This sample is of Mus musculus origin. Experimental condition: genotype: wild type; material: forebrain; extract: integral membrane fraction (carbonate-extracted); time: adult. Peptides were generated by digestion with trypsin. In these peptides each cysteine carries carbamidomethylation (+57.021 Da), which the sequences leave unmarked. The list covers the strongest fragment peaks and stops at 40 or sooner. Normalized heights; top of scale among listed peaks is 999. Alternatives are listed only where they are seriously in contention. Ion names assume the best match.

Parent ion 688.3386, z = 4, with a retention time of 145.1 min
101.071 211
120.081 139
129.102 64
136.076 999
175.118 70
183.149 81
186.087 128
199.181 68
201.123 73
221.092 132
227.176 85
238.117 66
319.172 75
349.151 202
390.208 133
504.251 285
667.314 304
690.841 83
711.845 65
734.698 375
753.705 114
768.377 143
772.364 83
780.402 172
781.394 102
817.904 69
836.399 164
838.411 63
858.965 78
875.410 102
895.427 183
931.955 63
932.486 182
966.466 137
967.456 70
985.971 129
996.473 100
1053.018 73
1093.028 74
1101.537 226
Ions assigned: 136.076 is Imm-Y, 667.314 is y6, 504.251 is y5, 1101.537 is y19^2, 101.071 is Imm-Q, 349.151 is b3, 895.427 is y8, 780.402 is y7, 966.466 is y9, 390.208 is y4, 221.092 is b2, 186.087 is int. GQ, 875.410 is y15^2, 996.473 is y17^2, 227.176 is int. IL, 319.172 is y3, 1093.028 is y19-NH3^2, 1053.018 is y18^2, 201.123 is int. VT, 175.118 is y1, 199.181 is int. IL-CO, 931.955 is y16^2
Top candidate: YGQVTPLEIDILYQLADLYNASGR plus a calcium ion in place of two protons (+37.947 Da), site not determined
Confidence: high
Protein's organism: Mus musculus
Precursor neutral mass: 2749.325 Da